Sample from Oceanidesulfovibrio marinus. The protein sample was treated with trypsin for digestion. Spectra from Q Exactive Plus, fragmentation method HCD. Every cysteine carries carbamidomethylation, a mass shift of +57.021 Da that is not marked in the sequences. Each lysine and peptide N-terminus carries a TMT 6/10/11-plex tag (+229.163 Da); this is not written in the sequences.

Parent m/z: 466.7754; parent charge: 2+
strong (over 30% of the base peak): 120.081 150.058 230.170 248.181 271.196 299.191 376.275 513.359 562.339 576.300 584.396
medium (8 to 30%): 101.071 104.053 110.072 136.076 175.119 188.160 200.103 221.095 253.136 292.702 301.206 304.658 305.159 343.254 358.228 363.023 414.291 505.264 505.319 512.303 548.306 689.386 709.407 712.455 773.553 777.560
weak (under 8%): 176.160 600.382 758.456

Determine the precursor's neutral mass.
931.536 Da [(m/z − 1.00728) × 2].

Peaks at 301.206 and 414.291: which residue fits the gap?
The match is leucine or isoleucine (L/I): gap 113.085, residue mass 113.084.

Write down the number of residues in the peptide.
It has 7 residues.

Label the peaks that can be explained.
ion	m/z
y1+ +M	150.058
y2+ +A	221.095
b1+ +A	301.206
b2+ +I	414.291
b3+ +V	513.359
b4+ +A	584.396
b5+ +Q	712.455
immonium Q	101.071
immonium M	104.053
cleaved tag	230.170

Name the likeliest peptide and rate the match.
AIVAQAM
Estimated probability: 99%

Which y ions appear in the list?
y1 and y2.

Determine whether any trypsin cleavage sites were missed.
Zero missed sites.